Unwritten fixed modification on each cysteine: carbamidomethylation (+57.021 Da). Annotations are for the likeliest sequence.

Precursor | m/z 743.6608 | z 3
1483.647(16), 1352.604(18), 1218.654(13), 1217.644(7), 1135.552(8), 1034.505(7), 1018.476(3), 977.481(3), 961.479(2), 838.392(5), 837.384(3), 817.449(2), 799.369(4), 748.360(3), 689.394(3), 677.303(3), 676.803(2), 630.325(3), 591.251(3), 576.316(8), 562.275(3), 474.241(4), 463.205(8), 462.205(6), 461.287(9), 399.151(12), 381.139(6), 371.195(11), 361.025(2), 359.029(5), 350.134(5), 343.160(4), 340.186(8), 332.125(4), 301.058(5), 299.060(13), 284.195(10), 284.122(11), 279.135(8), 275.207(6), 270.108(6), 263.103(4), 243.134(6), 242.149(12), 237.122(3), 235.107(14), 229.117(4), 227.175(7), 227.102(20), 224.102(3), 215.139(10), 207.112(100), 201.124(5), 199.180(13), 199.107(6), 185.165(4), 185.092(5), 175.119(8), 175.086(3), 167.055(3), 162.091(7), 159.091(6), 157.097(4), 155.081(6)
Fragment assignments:
y2 +KK	275.207
y3 +W	461.287
y4 +D	576.316
y5 +I	689.394
y6 +Q	817.449
y7 +C	977.481
y8 +G	1034.505
y9 +T	1135.552
y11 +GC	1352.604
y11^2	676.803
y12 +M	1483.647
b2 +SF	235.107
b3 +D	350.134
b3-H2O	332.125
a2	207.112
internal GP	155.081
internal PE-CO	199.107
internal ID-CO	201.124
internal EI-CO	215.139
internal PE	227.102
internal ID	229.117
internal QI	242.149
internal EI	243.134
internal FD	263.103
internal DGP	270.108
internal GPE	284.122
internal PEI	340.186
internal DGPE	399.151
Imm-W	159.091
y11^2 M+1	677.303
Putative peptide: SFDGPEIMGCTGCQIDWKK
Certainty: very strong, 99%
Formula: C95H145N25O31S3
Calculated mass: 2227.9700 Da
Mass error: -4.2 ppm
Intensity explained: 63%
Protein match: Nucleosome assembly protein 1-like 1 (NAP1L1, P55209)
Organism: Homo sapiens
Observed mass: 2227.961 Da

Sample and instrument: The sample was obtained from Homo sapiens. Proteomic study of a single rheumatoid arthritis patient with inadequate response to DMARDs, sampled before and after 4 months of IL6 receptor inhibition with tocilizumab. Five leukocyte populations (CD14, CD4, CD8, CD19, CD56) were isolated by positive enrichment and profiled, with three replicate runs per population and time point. Experimental condition: clinical group: rheumatoid arthritis; material: CD14+ monocytes; treatment: tocilizumab; time: 4 months; method: LC-MS/MS Q Exactive. These are HCD spectra.